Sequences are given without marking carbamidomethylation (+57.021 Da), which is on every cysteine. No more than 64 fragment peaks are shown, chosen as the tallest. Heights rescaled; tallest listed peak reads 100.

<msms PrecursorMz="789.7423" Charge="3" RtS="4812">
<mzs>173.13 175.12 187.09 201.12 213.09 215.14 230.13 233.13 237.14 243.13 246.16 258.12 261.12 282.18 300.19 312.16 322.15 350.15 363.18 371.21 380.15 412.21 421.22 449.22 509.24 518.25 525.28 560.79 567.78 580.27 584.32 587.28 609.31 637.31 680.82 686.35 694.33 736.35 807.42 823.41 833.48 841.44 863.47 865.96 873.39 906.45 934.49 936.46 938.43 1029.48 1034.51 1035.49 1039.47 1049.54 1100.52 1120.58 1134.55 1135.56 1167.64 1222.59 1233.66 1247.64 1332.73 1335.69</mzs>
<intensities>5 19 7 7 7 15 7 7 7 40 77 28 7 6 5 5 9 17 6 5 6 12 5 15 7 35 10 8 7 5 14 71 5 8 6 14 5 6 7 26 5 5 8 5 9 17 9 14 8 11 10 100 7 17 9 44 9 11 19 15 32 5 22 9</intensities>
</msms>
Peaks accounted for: 175.12 -> y1+ | 213.09 -> internal-PD | 215.14 -> internal-LE-CO | 230.13 -> a2+ | 237.14 -> internal-HV | 243.13 -> internal-LE | 246.16 -> y2+ | 258.12 -> b2+ | 312.16 -> internal-VPD | 350.15 -> internal-PDH | 371.21 -> b3+ | 412.21 -> y7++ | 449.22 -> internal-VPDH | 509.24 -> y9-H2O++ | 518.25 -> y9++ | 525.28 -> b9++ | 560.79 -> b10++ | 567.78 -> y10++ | 587.28 -> y5+ | 609.31 -> a5+ | 637.31 -> b5+ | 686.35 -> y6+ | 694.33 -> b6+ | 807.42 -> b7+ | 823.41 -> y7+ | 841.44 -> b15++ | 865.96 -> y16++ | 934.49 -> y17++ | 936.46 -> b8+ | 938.43 -> y8+ | 1035.49 -> y9+ | 1049.54 -> b9+ | 1120.58 -> b10+ | 1134.55 -> y10+ | 1135.56 -> y10+ iso1 | 1233.66 -> b11+ | 1247.64 -> y11+ | 1332.73 -> b12+
Candidate: AWLEHGIELALVPDHVPEDAR - 0.99
PTMs: none
Calculated monoisotopic mass: 2366.2019 Da
Error: +1.3 ppm
Explained intensity: 77%
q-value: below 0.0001
Organism: Myxococcus xanthus
Order not fixed by the main ion series: A1-W2, P17-D19

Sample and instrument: Organism: Myxococcus xanthus DK 1622. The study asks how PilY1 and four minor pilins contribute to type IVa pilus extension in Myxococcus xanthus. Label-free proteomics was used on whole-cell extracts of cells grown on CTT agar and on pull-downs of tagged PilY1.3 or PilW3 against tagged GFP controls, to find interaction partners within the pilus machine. Conditions of this sample: strain: DK1622 derivative. The protein sample was treated with trypsin for digestion. The peptides were measured on Q Exactive.